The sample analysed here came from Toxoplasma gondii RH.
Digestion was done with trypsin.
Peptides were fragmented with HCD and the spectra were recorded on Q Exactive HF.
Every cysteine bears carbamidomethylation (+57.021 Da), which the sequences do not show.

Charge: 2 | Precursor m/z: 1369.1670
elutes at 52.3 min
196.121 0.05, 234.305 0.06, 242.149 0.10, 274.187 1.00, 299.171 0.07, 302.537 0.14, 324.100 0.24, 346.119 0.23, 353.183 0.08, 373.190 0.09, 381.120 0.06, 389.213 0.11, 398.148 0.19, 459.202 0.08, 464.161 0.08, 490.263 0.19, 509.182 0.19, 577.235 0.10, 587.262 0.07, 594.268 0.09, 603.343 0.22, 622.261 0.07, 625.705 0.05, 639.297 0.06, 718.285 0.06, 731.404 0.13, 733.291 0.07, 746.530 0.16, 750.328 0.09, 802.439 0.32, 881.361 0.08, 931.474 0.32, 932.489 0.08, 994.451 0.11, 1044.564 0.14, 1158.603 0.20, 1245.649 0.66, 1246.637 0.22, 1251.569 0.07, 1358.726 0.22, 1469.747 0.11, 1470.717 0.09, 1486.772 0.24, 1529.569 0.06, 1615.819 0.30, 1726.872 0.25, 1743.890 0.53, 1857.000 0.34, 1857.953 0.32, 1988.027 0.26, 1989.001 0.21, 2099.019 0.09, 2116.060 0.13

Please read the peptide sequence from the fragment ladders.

Precursor record: m/z 1369.1670 | charge 2+ | neutral mass 2736.319 Da.

y fragments, read from the C-terminus, starting with one water and one proton (19.018):
y2 274.187: +255.169 = a gap that fits R + V (order open)
y3 389.213: +115.026 = D
y4 490.263: +101.050 = T
y5 603.343: +113.080 = L/I
y6 731.404: +128.061 = Q
y7 802.439: +71.035 = A
y8 931.474: +129.035 = E
y9 1044.564: +113.090 = L/I
y10 1158.603: +114.039 = N
y11 1245.649: +87.046 = S
y12 1358.726: +113.077 = L/I
y13 1486.772: +128.046 = Q
y14 1615.819: +129.047 = E
y15 1743.890: +128.071 = Q
y17 1988.027: +244.137 = a gap that fits F + P, or L/I + M (order open)
Intact peptide (MH+) less the final y ion: 749.30 = an open gap

b fragments, read from the N-terminus, starting with one proton (1.007):
b2 324.100: +323.093 = a gap that fits C(+57.02) + Y (order open)
b3 381.120: +57.020 = G
b4 509.182: +128.062 = Q
b5 622.261: +113.079 = L/I
b6 750.328: +128.067 = Q
b7 881.361: +131.033 = M
b8 994.451: +113.090 = L/I
b10 1251.569: +257.118 = a gap that fits A + W, or E + K, or E + Q (order open)

What the steps support is {323.093}GQLQMLQEQLSNLEAQLTD{255.169}; they leave the rest open. Mass does not tell L from I, so L stands for either.

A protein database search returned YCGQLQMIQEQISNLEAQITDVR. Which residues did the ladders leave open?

YC[+57.0215] accounts for the 323.093 gap (calc. 323.094).
VR accounts for the 255.169 gap (calc. 255.170).
The whole peptide comes to 2736.321 Da, against 2736.319 measured.

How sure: 99%
Interpreted peaks: int(QL) (242.149), y2 (274.187), int(GQL) (299.171), b2 (324.100), int(CGQ) (346.119), int(LQM) (373.190), b3 (381.120), y3 (389.213), int(CGQL) (459.202), y4 (490.263), b4 (509.182), a5 (594.268), y5 (603.343), b5 (622.261), y6 (731.404), b6-NH3 (733.291), b6 (750.328), y7 (802.439), b7 (881.361), y8 (931.474), b8 (994.451), y9 (1044.564), y10 (1158.603), y11 (1245.649), b10 (1251.569), y12 (1358.726), y13-NH3 (1469.747), y13 (1486.772), y14 (1615.819), y15-NH3 (1726.872), y15 (1743.890), y16 (1857.000), y17 (1988.027), y18-NH3 (2099.019), y18 (2116.060)